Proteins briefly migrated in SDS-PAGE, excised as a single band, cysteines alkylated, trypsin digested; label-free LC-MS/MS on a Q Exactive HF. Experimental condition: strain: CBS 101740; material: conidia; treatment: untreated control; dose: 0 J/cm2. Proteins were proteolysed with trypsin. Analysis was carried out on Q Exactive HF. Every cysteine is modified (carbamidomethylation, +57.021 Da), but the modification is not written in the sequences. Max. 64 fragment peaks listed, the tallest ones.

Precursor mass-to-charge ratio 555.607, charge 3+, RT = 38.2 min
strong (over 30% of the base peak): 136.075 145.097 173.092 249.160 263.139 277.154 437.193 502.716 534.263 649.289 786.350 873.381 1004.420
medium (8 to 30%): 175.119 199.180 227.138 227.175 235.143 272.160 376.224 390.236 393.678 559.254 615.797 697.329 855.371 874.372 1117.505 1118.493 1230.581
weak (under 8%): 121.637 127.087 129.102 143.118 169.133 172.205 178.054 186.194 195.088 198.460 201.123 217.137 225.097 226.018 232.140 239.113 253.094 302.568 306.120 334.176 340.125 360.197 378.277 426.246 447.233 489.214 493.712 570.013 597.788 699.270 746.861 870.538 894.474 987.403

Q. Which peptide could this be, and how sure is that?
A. {"TAVYLIMSHDSSQGR": "99%"}

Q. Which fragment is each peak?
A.
- 175.119: y1
- 232.140: y2
- 360.197: y3
- 447.233: y4
- 534.263: y5
- 649.289: y6
- 786.350: y7
- 393.678: y7 2+
- 873.381: y8
- 437.193: y8 2+
- 1004.420: y9
- 502.716: y9 2+
- 1117.505: y10
- 559.254: y10 2+
- 1230.581: y11
- 615.797: y11 2+
- 697.329: y12 2+
- 746.861: y13 2+
- 173.092: b2
- 272.160: b3
- 855.371: y8-H2O
- 987.403: y9-NH3
- 493.712: y9-H2O 2+
- 145.097: a2
- 199.180: internal-LI-CO
- 225.097: internal-SH
- 227.175: internal-LI
- 235.143: internal-VY-CO
- 249.160: internal-YL-CO
- 253.094: internal-HD
- 263.139: internal-VY
- 277.154: internal-YL
- 334.176: internal-AVY
- 340.125: internal-SHD
- 376.224: internal-VYL
- 390.236: internal-YLI
- 136.075: Imm-Y

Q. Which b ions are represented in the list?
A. b2 and b3.

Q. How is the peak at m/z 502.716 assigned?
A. The peak at m/z 502.716 is assigned to y9 2+, which represents the last 9 residues (MSHDSSQGR), charge 2+.

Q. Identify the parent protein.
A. Cholesterol oxidase (ASPBRDRAFT_204420, A0A1L9URA2), residues 532 to 546.

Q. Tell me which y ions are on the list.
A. y1, y2, y3, y4, y5, y6, y7, y8, y9, y10, y11, y12 and y13.